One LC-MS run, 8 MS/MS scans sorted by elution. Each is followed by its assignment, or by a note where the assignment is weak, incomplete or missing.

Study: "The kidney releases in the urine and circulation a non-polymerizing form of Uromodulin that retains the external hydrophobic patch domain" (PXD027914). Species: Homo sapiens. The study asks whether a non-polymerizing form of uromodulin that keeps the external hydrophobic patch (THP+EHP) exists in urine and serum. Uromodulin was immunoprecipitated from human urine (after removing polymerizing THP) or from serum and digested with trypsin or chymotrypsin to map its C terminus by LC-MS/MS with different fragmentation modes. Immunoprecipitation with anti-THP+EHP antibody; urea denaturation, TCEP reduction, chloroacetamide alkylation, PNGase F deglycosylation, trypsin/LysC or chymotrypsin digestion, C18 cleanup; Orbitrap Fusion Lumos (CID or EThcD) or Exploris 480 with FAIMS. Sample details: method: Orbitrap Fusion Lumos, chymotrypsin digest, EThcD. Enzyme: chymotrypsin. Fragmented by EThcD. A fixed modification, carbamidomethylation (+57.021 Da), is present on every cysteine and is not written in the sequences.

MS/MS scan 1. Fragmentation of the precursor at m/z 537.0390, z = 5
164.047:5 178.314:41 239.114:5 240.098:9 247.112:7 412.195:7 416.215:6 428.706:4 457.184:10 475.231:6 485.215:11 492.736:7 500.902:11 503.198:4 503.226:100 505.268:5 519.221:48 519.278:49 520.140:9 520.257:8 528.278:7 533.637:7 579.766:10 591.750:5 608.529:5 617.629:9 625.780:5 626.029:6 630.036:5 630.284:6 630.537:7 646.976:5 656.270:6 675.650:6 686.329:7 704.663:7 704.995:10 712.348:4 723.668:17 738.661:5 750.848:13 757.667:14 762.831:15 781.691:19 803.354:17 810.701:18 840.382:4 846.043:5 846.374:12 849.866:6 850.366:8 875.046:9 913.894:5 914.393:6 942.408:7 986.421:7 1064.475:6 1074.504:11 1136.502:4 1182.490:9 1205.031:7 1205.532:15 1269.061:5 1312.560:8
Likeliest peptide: EQHGSRSGQSSRGERHGSSSGSSSSY
ID confidence: firm, 99%
Not ruled out: none close
Share of listed intensity explained: 46% | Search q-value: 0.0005 | Organism: Homo sapiens | Stretches of unproven order: S5-R6, R12-G13, R15-G17, S25-Y26
Ions assigned:
240.098  b(2)-H2O
412.195  c(3)
428.706  c(8)^2+
492.736  c(9)^2+
500.902  c(14)^3+
519.221  b(10)-NH3^2+
533.637  p-NH3^5+
579.766  c(11)^2+
591.750  z(12)^2+
617.629  c(17)^3+
656.270  z(13)^2+
675.650  c(19)^3+
686.329  c(13)^2+
704.663  c(20)^3+
704.995  c(20)^3+ M+1
712.348  c(6)
723.668  c(21)^3+
738.661  z(22)^3+
750.848  c(14)^2+
757.667  z(23)^3+
762.831  z(15)^2+
781.691  c(23)^3+
803.354  z(24)^3+
810.701  c(24)^3+
846.043  z(25)^3+
846.374  z(25)^3+ M+1
849.866  z(17)^2+
850.366  z(17)^2+ M+1
913.894  z(18)^2+
914.393  z(18)^2+ M+1
942.408  z(19)^2+
1182.490  z(12)

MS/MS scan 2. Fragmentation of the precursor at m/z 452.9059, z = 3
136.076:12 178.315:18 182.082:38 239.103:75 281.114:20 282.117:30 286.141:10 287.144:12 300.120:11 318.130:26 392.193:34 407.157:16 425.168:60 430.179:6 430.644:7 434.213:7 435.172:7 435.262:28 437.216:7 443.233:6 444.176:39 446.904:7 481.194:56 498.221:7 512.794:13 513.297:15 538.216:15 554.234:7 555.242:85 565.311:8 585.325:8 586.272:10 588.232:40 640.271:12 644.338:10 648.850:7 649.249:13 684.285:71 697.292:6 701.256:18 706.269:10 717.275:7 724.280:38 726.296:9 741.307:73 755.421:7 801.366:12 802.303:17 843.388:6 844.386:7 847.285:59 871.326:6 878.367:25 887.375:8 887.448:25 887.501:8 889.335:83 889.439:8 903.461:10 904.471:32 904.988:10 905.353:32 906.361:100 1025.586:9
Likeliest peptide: ENNIGVKPRSGW
ID confidence: fair, 65%
Not ruled out: none close
Ions assigned:
446.904  p-H2O^3+
513.297  c(9)^2+
585.325  c(11)^2+
644.338  c(6)
1025.586  c(9)

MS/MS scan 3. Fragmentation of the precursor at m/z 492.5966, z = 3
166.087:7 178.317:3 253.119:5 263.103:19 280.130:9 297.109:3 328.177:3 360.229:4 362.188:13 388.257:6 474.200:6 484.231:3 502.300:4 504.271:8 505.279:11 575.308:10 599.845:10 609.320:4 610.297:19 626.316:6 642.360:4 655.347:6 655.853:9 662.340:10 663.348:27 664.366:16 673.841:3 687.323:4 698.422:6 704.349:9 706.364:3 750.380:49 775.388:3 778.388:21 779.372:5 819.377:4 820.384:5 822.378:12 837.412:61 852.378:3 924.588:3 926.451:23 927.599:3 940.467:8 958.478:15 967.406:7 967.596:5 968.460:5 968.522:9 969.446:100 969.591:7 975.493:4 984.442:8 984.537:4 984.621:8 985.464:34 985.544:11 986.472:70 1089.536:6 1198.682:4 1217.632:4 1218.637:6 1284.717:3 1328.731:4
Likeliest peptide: LEKNVPKGTVDEF
ID confidence: good, 90%
Not ruled out: none close
Share of listed intensity explained: 12% | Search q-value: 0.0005 | Organism: Homo sapiens | Stretches of unproven order: V5-P6, K7-D11
Ions assigned:
166.087  y(1)
388.257  c(3)
502.300  c(4)
599.845  c(11)^2+
609.320  z(11)^2+
655.853  b(12)^2+
664.366  c(12)^2+
673.841  z(12)^2+
698.422  c(6)
779.372  z(7)
975.493  z(9)
1089.536  z(10)
1198.682  c(11)
1217.632  z(11)
1218.637  z(11)+H

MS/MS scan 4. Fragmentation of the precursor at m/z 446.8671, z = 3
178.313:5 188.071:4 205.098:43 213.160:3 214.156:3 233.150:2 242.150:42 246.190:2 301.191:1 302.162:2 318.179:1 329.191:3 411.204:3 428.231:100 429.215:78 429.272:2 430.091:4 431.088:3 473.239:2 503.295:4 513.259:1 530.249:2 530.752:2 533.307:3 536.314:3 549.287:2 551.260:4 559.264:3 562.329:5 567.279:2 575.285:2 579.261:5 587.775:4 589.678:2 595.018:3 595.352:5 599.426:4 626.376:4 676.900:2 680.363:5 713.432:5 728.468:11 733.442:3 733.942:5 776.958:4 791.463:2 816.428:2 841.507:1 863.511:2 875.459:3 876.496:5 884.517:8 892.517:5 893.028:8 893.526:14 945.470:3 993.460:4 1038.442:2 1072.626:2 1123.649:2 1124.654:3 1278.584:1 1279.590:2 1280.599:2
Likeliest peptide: HFNPRFEDGGY
ID confidence: good, 90%
Not ruled out: none close
Share of listed intensity explained: 6% | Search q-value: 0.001 | Stretches of unproven order: H1-F2, N3-P4, R5-F6
Ions assigned:
302.162  c(2)
473.239  c(7)^2+
513.259  c(4)
530.752  c(8)^2+
559.264  c(9)^2+
579.261  b(10)^2+
587.775  c(10)^2+
816.428  c(6)
945.470  c(7)
1038.442  z(9)

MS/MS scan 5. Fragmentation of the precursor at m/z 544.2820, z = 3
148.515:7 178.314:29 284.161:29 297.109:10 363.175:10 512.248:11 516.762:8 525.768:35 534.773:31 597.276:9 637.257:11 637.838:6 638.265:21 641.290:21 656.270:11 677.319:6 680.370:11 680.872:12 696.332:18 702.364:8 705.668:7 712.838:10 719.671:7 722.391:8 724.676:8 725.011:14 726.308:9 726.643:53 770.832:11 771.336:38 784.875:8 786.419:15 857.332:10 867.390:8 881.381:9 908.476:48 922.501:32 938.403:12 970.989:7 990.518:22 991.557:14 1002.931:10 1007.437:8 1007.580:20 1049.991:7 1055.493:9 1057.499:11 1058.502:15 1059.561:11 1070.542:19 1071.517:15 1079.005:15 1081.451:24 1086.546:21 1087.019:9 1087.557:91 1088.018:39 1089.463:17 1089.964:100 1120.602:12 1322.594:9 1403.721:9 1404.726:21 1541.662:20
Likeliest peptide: NPDPAEGPKPRPAVW
ID confidence: good, 90%
Not ruled out: none close
Share of listed intensity explained: 10% | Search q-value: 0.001 | Organism: Homo sapiens | Stretches of unproven order: N1-P2, D3-A5, G7-V14
Ions assigned:
512.248  c(5)
641.290  c(6)
702.364  z(13)^2+
722.391  c(14)^2+
991.557  z(9)
1007.580  y(9)
1120.602  z(10)
1403.721  z(13)
1404.726  z(13)+H

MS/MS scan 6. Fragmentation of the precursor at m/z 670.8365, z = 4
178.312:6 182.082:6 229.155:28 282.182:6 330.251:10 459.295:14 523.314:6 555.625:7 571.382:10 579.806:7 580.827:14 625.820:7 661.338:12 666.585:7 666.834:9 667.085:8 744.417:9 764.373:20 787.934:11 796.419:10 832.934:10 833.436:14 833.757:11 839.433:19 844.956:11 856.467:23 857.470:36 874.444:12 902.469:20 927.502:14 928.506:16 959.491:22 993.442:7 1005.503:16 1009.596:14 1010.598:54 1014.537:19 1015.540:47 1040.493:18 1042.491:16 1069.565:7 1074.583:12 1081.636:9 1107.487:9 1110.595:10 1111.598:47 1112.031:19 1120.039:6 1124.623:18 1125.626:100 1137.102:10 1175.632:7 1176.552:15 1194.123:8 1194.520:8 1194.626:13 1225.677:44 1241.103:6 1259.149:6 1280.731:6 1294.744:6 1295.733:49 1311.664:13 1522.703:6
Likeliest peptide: AIKERIGYPDDIVSNDNKLNNEY
ID confidence: firm, 99%
Not ruled out: none close
Share of listed intensity explained: 30% | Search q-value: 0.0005 | Organism: Homo sapiens | Stretches of unproven order: A1-K3, R5-P9, D11-V13, K18-N20
Ions assigned:
182.082  y(1)
330.251  c(3)
459.295  c(4)
523.314  c(9)^2+
580.827  c(10)^2+
666.585  p-NH3^4+
666.834  p-NH3^4+ M+1
667.085  p-NH3^4+ M+2
744.417  c(13)^2+
764.373  z(6)
787.934  c(14)^2+
796.419  c(21)^3+
833.757  b(22)^3+
839.433  c(22)^3+
844.956  c(15)^2+
902.469  c(16)^2+
959.491  c(17)^2+
993.442  z(8)
1107.487  z(9)
1112.031  z(19)^2+
1120.039  y(19)^2+
1137.102  c(20)^2+
1176.552  z(20)^2+
1194.123  c(21)^2+
1194.520  z(10)
1194.626  c(21)^2+ M+1
1522.703  z(13)+H

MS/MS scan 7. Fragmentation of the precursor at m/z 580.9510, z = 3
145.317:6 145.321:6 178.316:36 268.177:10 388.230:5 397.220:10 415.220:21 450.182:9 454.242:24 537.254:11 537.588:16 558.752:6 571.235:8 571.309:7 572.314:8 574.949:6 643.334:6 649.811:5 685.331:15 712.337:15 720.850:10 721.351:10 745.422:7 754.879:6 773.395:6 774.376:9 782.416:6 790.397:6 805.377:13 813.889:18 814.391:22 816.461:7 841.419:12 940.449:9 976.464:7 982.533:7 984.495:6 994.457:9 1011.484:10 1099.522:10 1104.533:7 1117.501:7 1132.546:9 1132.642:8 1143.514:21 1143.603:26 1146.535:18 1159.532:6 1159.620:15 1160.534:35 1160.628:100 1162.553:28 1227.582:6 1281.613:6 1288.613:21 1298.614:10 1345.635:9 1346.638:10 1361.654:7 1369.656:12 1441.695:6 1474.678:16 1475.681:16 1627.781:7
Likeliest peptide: LHEGKAEMADQAAAWL
ID confidence: firm, 99%
Not ruled out: none close
Share of listed intensity explained: 37% | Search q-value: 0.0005 | Organism: Homo sapiens | Stretches of unproven order: L1-H2, K5-E7, M8-A9
Ions assigned:
268.177  c(2)
397.220  c(3)
454.242  c(4)
574.949  p-H2O^3+
643.334  z(6)
649.811  c(12)^2+
685.331  c(13)^2+
712.337  b(14)^2+
720.850  c(14)^2+
721.351  c(14)^2+ M+1
774.376  y(7)
782.416  c(7)
805.377  b(15)^2+
813.889  c(15)^2+
814.391  c(15)^2+ M+1
976.464  y(9)
984.495  c(9)
1099.522  c(10)
1227.582  c(11)
1288.613  z(12)
1298.614  c(12)
1345.635  z(13)
1346.638  z(13)+H
1361.654  y(13)
1369.656  c(13)
1474.678  z(14)
1475.681  z(14)+H

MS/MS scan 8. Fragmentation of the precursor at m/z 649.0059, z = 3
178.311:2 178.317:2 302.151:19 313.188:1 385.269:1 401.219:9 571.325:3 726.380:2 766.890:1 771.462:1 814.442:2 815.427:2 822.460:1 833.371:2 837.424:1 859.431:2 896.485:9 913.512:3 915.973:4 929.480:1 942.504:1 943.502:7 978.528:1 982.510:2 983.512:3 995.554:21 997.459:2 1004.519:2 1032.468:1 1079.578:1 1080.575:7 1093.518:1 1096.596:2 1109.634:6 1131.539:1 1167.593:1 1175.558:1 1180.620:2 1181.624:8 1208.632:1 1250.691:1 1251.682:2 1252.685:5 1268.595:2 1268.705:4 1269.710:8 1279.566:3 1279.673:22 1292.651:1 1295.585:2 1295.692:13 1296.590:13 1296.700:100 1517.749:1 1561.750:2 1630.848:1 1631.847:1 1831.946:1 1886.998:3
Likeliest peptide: AVELEVLDGHDPDPGRLL
ID confidence: good, 90%
Not ruled out: none close
Share of listed intensity explained: 9% | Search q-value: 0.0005 | Stretches of unproven order: V2-E3, E5-L7, D8-H10, D11-P12, D13-G15
Ions assigned:
385.269  z(3)
766.890  y(14)^2+
771.462  c(7)
815.427  z(15)^2+
859.431  c(16)^2+
915.973  c(17)^2+
929.480  z(17)^2+
942.504  c(9)-H
1004.519  z(9)+H
1080.575  c(10)
1175.558  z(11)
1292.651  c(12)
1561.750  c(15)
1630.848  z(15)+H
1631.847  z(15)+H M+1